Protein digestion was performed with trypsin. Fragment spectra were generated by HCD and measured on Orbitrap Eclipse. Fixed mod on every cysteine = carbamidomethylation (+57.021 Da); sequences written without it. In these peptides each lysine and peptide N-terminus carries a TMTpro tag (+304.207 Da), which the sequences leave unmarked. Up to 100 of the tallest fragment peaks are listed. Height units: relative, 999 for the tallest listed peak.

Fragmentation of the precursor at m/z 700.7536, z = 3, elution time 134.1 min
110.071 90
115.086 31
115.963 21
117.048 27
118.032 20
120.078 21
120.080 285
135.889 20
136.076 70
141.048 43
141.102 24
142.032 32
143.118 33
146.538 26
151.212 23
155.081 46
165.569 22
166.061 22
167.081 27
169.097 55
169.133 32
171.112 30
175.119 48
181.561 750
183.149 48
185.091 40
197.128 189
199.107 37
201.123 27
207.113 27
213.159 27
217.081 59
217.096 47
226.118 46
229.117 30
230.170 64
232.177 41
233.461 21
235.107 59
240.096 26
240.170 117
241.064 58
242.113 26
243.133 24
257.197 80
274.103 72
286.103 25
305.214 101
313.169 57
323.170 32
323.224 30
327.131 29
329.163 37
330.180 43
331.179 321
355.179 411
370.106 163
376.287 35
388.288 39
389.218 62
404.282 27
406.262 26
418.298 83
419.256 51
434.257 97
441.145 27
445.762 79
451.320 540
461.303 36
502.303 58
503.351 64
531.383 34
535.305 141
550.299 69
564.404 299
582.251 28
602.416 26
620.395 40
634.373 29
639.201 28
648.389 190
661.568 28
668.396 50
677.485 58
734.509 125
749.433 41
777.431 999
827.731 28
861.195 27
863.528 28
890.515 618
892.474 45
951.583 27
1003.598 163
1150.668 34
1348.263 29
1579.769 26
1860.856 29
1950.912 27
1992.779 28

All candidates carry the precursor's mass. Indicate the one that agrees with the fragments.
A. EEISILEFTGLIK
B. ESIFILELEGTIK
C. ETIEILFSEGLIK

C, ETIEILFSEGLIK. The matched b and y ions number 5 for A, 4 for B and 11 for C.

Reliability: 0.99
Peak assignments: 120.080 (F immonium); 143.118 (internal-GL-CO); 171.112 (internal-GL); 207.113 (internal-FS-CO); 217.081 (internal-SE); 217.096 (internal-FS-H2O); 235.107 (internal-FS); 243.133 (internal-IE); 274.103 (internal-SEG); 305.214 (cleaved tag); 406.262 (a1); 434.257 (b1); 451.320 (y1); 535.305 (b2); 564.404 (y2); 620.395 (a3); 648.389 (b3); 677.485 (y3); 734.509 (y4); 749.433 (a4); 777.431 (b4); 890.515 (b5); 1003.598 (b6); 1150.668 (b7)